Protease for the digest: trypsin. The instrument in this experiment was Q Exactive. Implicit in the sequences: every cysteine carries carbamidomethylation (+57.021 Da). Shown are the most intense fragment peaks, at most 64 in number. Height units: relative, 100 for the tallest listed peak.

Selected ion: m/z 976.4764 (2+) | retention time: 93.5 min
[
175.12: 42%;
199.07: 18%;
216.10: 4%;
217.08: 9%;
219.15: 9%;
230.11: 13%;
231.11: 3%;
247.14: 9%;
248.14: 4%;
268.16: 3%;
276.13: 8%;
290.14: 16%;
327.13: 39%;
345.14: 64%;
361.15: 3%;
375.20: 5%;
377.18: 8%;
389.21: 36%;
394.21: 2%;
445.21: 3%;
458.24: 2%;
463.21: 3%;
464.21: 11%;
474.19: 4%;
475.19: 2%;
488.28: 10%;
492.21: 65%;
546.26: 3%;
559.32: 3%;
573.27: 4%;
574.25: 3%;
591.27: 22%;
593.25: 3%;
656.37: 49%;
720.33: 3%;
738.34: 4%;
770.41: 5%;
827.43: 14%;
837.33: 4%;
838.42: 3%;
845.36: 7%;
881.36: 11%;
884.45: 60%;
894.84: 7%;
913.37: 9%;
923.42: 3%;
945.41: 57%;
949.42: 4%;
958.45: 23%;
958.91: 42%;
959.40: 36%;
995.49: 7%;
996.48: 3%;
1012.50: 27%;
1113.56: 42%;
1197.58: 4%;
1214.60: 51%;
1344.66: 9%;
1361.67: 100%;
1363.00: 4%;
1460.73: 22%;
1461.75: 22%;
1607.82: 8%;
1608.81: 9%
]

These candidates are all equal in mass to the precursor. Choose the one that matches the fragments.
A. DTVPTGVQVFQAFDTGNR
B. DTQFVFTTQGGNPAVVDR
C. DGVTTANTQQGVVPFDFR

Choose B, DTQFVFTTQGGNPAVVDR.

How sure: 99%
Assignments:
175.12  y1 +R
290.14  y2 +D
389.21  y3 +V
488.28  y4 +V
559.32  y5 +A
656.37  y6 +P
770.41  y7 +N
827.43  y8 +G
884.45  y9 +G
1012.50  y10 +Q
1113.56  y11 +T
1214.60  y12 +T
1361.67  y13 +F
1460.73  y14 +V
1607.82  y15 +F
217.08  b2 +DT
345.14  b3 +Q
492.21  b4 +F
591.27  b5 +V
738.34  b6 +F
995.49  y10-17
1197.58  y12-17
1344.66  y13-17
199.07  b2-18
327.13  b3-18
474.19  b4-18
573.27  b5-18
574.25  b5-17
720.33  b6-18
464.21  a4
219.15  internal FV-28
230.11  internal TQ
247.14  internal FV
248.14  internal QF-28
268.16  internal PAV
276.13  internal QF
375.20  internal QFV
377.18  internal TQF
394.21  internal FVF
231.11  internal TQ isotope
1461.75  y14 isotope
1608.81  y15 isotope